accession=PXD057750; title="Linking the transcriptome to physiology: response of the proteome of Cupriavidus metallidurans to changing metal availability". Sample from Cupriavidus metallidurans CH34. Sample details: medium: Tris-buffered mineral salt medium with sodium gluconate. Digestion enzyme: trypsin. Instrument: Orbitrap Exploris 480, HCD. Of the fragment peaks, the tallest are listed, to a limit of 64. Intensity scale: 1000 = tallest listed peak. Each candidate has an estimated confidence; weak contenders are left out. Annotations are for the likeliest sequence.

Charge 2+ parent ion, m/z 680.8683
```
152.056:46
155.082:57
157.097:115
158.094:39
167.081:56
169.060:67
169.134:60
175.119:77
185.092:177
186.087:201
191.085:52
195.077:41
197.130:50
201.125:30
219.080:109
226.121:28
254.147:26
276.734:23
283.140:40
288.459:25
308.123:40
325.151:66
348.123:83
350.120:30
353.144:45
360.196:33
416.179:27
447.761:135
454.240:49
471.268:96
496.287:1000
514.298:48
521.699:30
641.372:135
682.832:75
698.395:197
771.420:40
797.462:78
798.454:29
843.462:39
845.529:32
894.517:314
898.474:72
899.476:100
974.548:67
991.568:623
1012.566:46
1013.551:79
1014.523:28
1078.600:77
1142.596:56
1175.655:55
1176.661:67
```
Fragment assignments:
internal-GP	155.082
internal-VG	157.097
a2	158.094
internal-PS-H2O	167.081
b2-NH3	169.060
internal-PV-CO	169.134
y1	175.119
internal-PS	185.092
b2	186.087
internal-PV	197.130
internal-GPA	226.121
b3	283.140
b4-NH3	353.144
y3	360.196
y9++	447.761
y10++	496.287
y6	641.372
y7	698.395
y8	797.462
y9	894.517
y10-NH3	974.548
y10	991.568
y11	1078.600
y12	1175.655
y12 isotope	1176.661
Assignment: ANPSPPVGPALGQR (0.99)
Formula: C59H97N19O18
Monoisotopic mass: 1359.7259 Da
Error: -2.8 ppm
Share of listed intensity explained: 73%
Protein: Large ribosomal subunit protein uL11 (rplK, Q1LI16)